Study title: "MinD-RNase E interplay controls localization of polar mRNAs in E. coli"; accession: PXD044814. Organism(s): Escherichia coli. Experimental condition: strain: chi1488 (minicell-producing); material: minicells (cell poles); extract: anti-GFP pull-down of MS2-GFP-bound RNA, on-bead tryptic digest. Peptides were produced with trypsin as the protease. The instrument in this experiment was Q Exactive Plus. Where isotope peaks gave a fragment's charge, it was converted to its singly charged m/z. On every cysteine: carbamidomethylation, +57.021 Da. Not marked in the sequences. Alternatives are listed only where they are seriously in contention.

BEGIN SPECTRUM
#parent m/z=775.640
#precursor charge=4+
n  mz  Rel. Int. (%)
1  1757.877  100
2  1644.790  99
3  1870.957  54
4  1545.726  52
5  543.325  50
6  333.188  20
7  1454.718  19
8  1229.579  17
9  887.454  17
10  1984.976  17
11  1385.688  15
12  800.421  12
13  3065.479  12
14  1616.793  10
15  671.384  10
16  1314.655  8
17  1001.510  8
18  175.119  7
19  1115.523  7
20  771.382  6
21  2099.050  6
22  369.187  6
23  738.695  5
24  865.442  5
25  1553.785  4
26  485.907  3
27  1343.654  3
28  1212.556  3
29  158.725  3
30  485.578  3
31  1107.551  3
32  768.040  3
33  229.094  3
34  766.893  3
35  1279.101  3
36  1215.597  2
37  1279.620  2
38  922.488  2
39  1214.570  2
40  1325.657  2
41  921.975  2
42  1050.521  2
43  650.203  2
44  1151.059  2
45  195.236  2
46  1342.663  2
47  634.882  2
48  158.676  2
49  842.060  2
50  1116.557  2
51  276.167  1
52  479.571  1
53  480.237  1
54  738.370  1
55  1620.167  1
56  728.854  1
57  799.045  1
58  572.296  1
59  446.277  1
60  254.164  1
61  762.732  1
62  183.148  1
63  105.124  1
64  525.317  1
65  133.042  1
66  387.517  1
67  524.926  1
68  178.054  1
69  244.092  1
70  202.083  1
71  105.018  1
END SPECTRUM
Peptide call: RPDGSVIRFDGNACVLLNNNSEQPIGTR (prob. 99%)
Chemical formula: C129H211N43O44S | Theoretical neutral mass: 3098.5316 Da | Intensity explained: 87% | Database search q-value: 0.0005 | Order not fixed by the main ion series: R1-P2, G4-D10, G11-N12
Matched peaks:
mz,ion
133.042,imm C(cam)
175.119,y1
202.083,NS internal
229.094,NN internal
254.164,b2
276.167,y2
333.188,y3
369.187,b3
446.277,y4
525.317,y5-H2O
543.325,y5
572.296,b10++
671.384,y6
738.370,b20+++
771.382,p-NH3++++
800.421,y7
887.454,y8
1001.510,y9
1115.523,y10
1212.556,y11-NH3
1229.579,y11
1279.101,b23++
1314.655,b12
1325.657,y12-NH3
1342.663,y12
1385.688,b13
1454.718,b27-NH3++
1545.726,b14
1616.793,a15
1644.790,b15
1757.877,b16
1870.957,b17
1984.976,b18
2099.050,b19